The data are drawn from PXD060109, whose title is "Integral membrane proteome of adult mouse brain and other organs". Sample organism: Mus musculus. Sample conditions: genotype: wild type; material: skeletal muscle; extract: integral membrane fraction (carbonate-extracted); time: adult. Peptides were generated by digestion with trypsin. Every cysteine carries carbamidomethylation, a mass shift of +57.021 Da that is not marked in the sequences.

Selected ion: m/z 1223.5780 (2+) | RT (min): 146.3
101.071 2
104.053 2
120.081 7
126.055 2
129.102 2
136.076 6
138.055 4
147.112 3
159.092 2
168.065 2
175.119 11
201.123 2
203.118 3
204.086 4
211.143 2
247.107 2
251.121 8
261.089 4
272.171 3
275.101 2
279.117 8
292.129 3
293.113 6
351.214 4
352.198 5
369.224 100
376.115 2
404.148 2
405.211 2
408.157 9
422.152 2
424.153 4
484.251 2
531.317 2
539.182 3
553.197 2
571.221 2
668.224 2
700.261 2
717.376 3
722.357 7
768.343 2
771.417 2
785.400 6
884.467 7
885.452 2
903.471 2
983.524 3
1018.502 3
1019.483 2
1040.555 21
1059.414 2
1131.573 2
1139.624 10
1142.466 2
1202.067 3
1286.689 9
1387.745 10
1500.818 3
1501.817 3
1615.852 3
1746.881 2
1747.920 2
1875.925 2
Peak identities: y1 = 175.119, y2 = 272.171, y3 = 369.224, y4 = 484.251, y7 = 785.400, y8 = 884.467, y9 = 983.524, y10 = 1040.555, y11 = 1139.624, y12 = 1286.689, y13 = 1387.745, y14 = 1500.818, y15 = 1615.852, y16 = 1746.881, y17 = 1875.925, b2 = 279.117, b3 = 408.157, b4 = 571.221, b5 = 700.261, b8 = 1059.414, y3-H2O = 351.214, y3-NH3 = 352.198, b9-H2O = 1142.466, a2 = 251.121, internal ME = 261.089, internal EY-H2O = 275.101, internal EY = 293.113, internal EMD = 376.115, internal TFVG = 405.211, internal MEY = 424.153, internal YEMD = 539.182, internal MEYE = 553.197, immonium M = 104.053, immonium F = 120.081, immonium Y = 136.076, y14 M+1 = 1501.817
ID: FMEYEMDLTFVGVVGMLDPPR
Match probability: 99%
Chemical formula: C111H168N24O32S3
Monoisotopic mass: 2445.1419 Da
Precursor error: -0.2 ppm
Intensity explained: 80%
Cleavages seen: 17 of 20